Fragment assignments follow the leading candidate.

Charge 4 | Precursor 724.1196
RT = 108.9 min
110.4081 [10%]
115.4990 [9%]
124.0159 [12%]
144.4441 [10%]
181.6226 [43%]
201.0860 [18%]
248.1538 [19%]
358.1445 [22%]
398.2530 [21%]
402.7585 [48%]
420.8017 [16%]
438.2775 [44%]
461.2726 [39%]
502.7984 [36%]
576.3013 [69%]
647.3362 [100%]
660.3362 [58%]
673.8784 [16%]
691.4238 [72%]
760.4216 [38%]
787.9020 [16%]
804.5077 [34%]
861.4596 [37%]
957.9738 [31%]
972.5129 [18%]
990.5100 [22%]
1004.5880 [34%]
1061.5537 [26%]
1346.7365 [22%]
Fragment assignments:
* 647.3362 = y7
* 691.4238 = b6
* 576.3013 = y6
* 402.7585 = b7^2
* 438.2775 = b8^2
* 461.2726 = y5
* 760.4216 = y8
* 861.4596 = y9
* 502.7984 = b9^2
* 1004.5880 = b9
* 804.5077 = b7
* 1061.5537 = y11
* 990.5100 = y10
* 1346.7365 = b12
* 358.1445 = PME internal
* 398.2530 = b3
* 248.1538 = b4^2
* 972.5129 = y10-18
* 201.0860 = AE internal
* 673.8784 = b12^2
Assignment: QRIPPVLAELNDPMEEAETIAN[+0.9840]ASGVK
ID confidence: very strong, 98%
Also possible: none close
Mods: deamidation on N22
Chemical formula: C124H205N33O44S
Precursor mass error: -1.6 ppm
Matched intensity: 78%
Bond coverage: 14 of 26
Precursor neutral mass: 2892.449 Da
Stretches of unproven order: Q1-I3, P5-V6, L10-D12, P13-E16, A23-K27

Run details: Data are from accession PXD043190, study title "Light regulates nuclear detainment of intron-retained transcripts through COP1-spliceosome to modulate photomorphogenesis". Sampled organism(s): Arabidopsis thaliana. Sample details: genotype: DCS2 overexpression (YFP tag); treatment: immunoprecipitation bait DCS2 (YFP tag). The sample was digested using trypsin. Note that the data were acquired on Orbitrap Fusion with HCD fragmentation.